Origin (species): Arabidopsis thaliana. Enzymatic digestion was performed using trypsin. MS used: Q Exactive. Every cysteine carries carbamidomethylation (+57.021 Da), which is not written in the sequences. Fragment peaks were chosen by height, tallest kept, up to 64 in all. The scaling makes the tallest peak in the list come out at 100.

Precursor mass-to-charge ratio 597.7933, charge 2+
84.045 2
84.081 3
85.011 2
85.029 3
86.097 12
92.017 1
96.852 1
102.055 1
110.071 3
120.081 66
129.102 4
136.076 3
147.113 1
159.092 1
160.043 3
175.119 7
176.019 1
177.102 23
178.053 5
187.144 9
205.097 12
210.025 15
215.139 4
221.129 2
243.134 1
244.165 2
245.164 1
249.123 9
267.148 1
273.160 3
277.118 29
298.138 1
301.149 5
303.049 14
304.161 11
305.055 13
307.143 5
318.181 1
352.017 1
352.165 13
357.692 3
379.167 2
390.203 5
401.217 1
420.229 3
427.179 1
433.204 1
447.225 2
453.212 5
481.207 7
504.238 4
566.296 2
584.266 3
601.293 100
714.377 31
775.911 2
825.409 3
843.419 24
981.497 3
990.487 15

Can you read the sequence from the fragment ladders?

Precursor (2+) at m/z 597.7933: neutral mass 1193.572 Da.

y ions: C-terminus first, starting mass water plus a proton (19.018):
y1 175.119: +156.101 = R
y2 304.161: +129.042 = E
y3 433.204: +129.043 = E
y4 504.238: +71.034 = A
y5 601.293: +97.055 = P
y6 714.377: +113.084 = L/I
y7 843.419: +129.042 = E
y8 990.487: +147.068 = F
Last y ion to whole peptide (MH+): 204.09 = perhaps F + G (order unknown)

b ladder from the N-terminus, baseline proton = 1.007:
b2 205.097: +204.090 = perhaps F + G (order unknown)
b3 352.165: +147.068 = F
b4 481.207: +129.042 = E

From these steps alone: [gap 204.090]FELPAEER. Read L as L or I.

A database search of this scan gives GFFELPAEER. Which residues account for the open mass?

204.090 Da is GF, whose residues add up to 204.090.
Peptide mass: 1193.572 Da (calculated).

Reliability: almost certain, 99%
Ion assignments: 175.119 y1, 304.161 y2, 433.204 y3, 504.238 y4, 601.293 y5, 301.149 y5++, 714.377 y6, 357.692 y6++, 843.419 y7, 990.487 y8, 205.097 b2, 352.165 b3, 481.207 b4, 584.266 y5-NH3, 825.409 y7-H2O, 177.102 a2, 453.212 a4, 215.139 int EL-CO, 243.134 int EL, 249.123 int FE-CO, 277.118 int FE, 298.138 int PAE, 390.203 int FEL, 427.179 int PAEE, 84.045 immonium E-H2O, 86.097 immonium L/I, 102.055 immonium E, 120.081 immonium F